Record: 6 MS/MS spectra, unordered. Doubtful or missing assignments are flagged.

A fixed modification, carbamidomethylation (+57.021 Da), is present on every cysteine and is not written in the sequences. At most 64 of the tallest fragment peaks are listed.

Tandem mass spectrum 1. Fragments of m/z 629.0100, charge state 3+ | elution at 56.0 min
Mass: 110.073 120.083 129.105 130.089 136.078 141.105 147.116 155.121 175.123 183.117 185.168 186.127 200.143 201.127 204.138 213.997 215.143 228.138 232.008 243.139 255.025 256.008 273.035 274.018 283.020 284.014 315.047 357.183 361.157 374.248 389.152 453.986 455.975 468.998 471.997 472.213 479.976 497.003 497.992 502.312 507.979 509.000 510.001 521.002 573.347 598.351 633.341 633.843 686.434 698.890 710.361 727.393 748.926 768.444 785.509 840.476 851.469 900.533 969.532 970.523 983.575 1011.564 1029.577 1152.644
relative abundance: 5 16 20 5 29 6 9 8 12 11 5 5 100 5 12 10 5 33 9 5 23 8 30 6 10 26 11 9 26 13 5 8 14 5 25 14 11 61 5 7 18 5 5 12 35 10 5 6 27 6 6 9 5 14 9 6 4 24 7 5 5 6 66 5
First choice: SELNGKNIEDVIAQGIGK
Posterior probability: 0.60
Alternative assignments: -
Ion assignments:
y1: 147.116
y6: 573.347
y9: 900.533
y10: 1029.577
y1-NH3: 130.089
y5-NH3²⁺: 243.139
y10-H2O: 1011.564

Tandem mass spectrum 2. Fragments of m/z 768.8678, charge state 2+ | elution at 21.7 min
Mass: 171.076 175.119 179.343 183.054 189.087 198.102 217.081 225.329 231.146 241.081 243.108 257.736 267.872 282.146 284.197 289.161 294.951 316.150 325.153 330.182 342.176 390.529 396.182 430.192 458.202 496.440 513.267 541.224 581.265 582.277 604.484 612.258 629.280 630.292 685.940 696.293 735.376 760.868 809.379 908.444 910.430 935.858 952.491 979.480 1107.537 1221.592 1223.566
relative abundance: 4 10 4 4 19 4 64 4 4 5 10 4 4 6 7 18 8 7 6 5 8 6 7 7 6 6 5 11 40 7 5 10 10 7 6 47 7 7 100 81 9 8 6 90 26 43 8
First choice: SEVNQAVLDYENR
Posterior probability: 0.99
Alternative assignments: -
Molecular formula: C64H101N19O25
Share of listed intensity explained: 80%
Residues whose order the peaks leave open: S1-E2, Y10-E11
Ion assignments:
y1: 175.119
y2: 289.161
y4: 581.265
y5: 696.293
y6: 809.379
y7: 908.444
y8: 979.480
y9: 1107.537
y10: 1221.592
b2: 217.081
b3: 316.150
b4: 430.192
b6: 629.280
y6-H2O²⁺: 396.182
b5-NH3: 541.224
b6-NH3: 612.258
a2: 189.087
int NQ: 243.108
int AVL: 284.197
int VNQ: 342.176

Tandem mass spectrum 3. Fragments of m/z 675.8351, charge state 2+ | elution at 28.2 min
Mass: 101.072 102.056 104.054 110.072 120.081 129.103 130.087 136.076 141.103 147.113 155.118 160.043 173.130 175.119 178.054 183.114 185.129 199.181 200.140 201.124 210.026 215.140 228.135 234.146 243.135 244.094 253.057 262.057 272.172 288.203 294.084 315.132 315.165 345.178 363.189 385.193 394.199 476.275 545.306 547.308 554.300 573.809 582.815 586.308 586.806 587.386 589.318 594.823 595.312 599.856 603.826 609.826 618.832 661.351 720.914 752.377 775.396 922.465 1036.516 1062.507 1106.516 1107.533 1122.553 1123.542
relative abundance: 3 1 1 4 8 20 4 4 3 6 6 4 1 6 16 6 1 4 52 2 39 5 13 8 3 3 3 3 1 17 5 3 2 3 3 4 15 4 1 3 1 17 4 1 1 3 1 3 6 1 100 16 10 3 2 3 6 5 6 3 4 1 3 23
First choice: NISNFNNALESK
Posterior probability: 0.90
Alternative assignments: -
Molecular formula: C57H91N17O21
Share of listed intensity explained: 34%
Residues whose order the peaks leave open: N1-I2
Ion assignments:
y1: 147.113
y2: 234.146
y3: 363.189
y4: 476.275
y5: 547.308
y6: 661.351
y7: 775.396
y8: 922.465
y9: 1036.516
y10: 1123.542
b2: 228.135
b3: 315.165
y1-H2O: 129.103
y1-NH3: 130.087
y3-H2O: 345.178
y10-NH3: 1106.516
a2: 200.140
immonium E: 102.056
immonium F: 120.081

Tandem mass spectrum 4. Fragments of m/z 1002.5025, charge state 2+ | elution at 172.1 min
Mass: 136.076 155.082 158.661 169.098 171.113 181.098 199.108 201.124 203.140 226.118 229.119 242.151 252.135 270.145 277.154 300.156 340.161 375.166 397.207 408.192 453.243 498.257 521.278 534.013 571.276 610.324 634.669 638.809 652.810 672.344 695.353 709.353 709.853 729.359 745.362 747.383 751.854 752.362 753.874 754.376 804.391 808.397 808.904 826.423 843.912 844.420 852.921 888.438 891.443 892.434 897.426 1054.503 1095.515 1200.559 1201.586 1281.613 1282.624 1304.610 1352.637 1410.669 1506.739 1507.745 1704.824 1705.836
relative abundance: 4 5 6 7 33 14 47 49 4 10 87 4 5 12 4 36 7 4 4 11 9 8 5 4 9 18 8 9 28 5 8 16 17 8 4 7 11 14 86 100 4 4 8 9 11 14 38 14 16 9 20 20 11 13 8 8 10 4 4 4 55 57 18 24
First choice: DLAPTPGANLYGSHPFYLA
Posterior probability: 0.99
Alternative assignments: -
Molecular formula: C94H134N22O27
Share of listed intensity explained: 79%
Residues whose order the peaks leave open: D1-L2, P6-A8, N9-L10, G12-S13, P15-Y17, L18-A19
Ion assignments:
y2: 203.140
y5: 610.324
y6: 747.383
y8: 891.443
y9: 1054.503
y11: 1281.613
y14: 1506.739
y14²⁺: 753.874
y15²⁺: 804.391
y16: 1704.824
y16²⁺: 852.921
y17²⁺: 888.438
b2: 229.119
b3: 300.156
b4: 397.207
b5: 498.257
y14-NH3²⁺: 745.362
y16-H2O²⁺: 843.912
y16-NH3²⁺: 844.420
b17-H2O²⁺: 892.434
a2: 201.124
int PG: 155.082
int AP: 169.098
int PT-CO: 171.113
int PT-H2O: 181.098
int PT: 199.108
int PGA: 226.118
int APT-H2O: 252.135
int APT: 270.145
int LY: 277.154
int PGAN: 340.161
int PFY: 408.192
int PGANL: 453.243
int PFYL: 521.278
immonium Y: 136.076
y14²⁺ isotope: 754.376
y11 isotope: 1282.624
y14 isotope: 1507.745
y16 isotope: 1705.836

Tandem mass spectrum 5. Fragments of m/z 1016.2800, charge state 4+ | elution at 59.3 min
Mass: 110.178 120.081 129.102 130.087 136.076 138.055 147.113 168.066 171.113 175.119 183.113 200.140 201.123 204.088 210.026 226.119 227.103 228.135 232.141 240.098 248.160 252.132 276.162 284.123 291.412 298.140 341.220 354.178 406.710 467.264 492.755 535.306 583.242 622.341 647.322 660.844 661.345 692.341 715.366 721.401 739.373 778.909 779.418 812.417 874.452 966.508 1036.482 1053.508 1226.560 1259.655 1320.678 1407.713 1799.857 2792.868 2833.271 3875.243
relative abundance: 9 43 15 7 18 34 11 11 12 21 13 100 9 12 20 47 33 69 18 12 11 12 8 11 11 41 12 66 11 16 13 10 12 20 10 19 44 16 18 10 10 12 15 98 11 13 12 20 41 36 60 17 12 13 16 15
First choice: NIISLGDPLHQAPEALFVPQQLGSQSPGLSNMVSSSITK selected as M+1
Posterior probability: 0.75
Alternative assignments: NIISLGDPLHQAPEALFVPQQ[Deamidated]LGSQSPGLSNMVSSSITK (0.05)
Ion assignments for the first candidate:
y1: 147.113
y2: 248.160
y5: 535.306
y6: 622.341
y7: 721.401
y9: 966.508
y10: 1053.508
y13: 1320.678
y13²⁺: 660.844
y14: 1407.713
b2: 228.135
b3: 341.220
b12: 1259.655
b15²⁺: 778.909
y1-H2O: 129.102
y1-NH3: 130.087
y10-NH3: 1036.482
a2: 200.140
int APE: 298.140
int PQQ: 354.178
int PQQL: 467.264
immonium F: 120.081
y13²⁺ isotope: 661.345

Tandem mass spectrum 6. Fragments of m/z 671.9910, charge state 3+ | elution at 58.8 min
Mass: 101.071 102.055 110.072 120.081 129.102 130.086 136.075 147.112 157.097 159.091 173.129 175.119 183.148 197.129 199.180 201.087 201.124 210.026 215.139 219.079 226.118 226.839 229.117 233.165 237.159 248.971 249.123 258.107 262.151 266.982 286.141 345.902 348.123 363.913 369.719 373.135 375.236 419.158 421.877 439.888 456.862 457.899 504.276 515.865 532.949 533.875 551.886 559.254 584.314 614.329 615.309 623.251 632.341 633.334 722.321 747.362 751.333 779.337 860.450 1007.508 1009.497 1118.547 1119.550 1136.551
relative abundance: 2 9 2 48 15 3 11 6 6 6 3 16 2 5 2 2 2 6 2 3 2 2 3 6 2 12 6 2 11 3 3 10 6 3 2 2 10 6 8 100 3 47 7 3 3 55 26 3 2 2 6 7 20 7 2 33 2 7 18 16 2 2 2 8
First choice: M[Oxidation]AEAFGVGVEFIDQELSR
Posterior probability: 0.99
Alternative assignments: -
Molecular formula: C88H136N22O30S
Share of listed intensity explained: 39%
Residues whose order the peaks leave open: M1-A2, F5-G6
Ion assignments:
y1: 175.119
y2: 262.151
y3: 375.236
y4: 504.276
y5: 632.341
y6: 747.362
y7: 860.450
y8: 1007.508
y9: 1136.551
b2: 219.079
b3: 348.123
b4: 419.158
b6: 623.251
b7: 722.321
b8: 779.337
y5-H2O: 614.329
y5-NH3: 615.309
y9-H2O: 1118.547
y9-NH3: 1119.550
b6-CH4SO: 559.254
int GVE: 286.141
int DQE: 373.135
immonium Q: 101.071
immonium E: 102.055
immonium F: 120.081

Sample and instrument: Sample organism: Homo sapiens. Fragmentation was carried out by HCD.